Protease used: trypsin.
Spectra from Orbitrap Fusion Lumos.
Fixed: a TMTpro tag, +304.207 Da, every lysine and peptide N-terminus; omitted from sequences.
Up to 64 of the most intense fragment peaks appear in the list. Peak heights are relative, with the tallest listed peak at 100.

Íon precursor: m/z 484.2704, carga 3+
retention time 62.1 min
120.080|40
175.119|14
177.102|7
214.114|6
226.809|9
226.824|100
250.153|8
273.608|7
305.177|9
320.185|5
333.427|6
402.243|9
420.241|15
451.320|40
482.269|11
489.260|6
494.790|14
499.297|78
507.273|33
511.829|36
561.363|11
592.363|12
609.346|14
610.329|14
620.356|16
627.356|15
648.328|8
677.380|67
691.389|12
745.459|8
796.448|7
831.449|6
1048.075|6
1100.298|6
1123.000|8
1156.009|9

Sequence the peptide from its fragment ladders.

Precursor m/z 484.2704 at 3+ works out to 1449.789 Da neutral mass.

The y-ion series, read from the C-terminus, with a start of 19.018 (water plus a proton):
y1 175.119: +156.101 = R
y3 402.243: +227.124 = perhaps A + R, or L/I + N, or Q + V (order unknown)
y4 499.297: +97.054 = P
y5 627.356: +128.059 = Q
y7 831.449: +204.093 = perhaps F + G (order unknown)
The gap from the last y ion to the whole peptide (MH+) is 619.35, which corresponds to perhaps E + W, after taking off the terminal +304.21 (order unknown)

b ions read from the N-terminal end; the starting point is a proton (1.007):
b1 420.241: +419.234 = D with the terminal +304.21
b2 507.273: +87.032 = S
b3 620.356: +113.083 = L/I
b4 677.380: +57.024 = G

Given the precursor mass, the b ion at 677.380 and the y ion at 627.356 break bonds that are 147.07 apart: F

These steps get as far as DSLGFQP(227.124 Da)R, leaving the gaps open. Each L may be isoleucine.

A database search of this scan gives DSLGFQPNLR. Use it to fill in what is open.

Gap 227.124 -> NL (227.127)
Peptide mass: 1449.790 Da (calculated).

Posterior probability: 0.99
Fragment annotation: 175.12 y1 | 402.24 y3 | 499.30 y4 | 250.15 y4^2+ | 627.36 y5 | 831.45 y7 | 420.24 b1 | 507.27 b2 | 620.36 b3 | 677.38 b4 | 482.27 y4-17 | 610.33 y5-17 | 489.26 b2-18 | 592.36 a3 | 120.08 imm F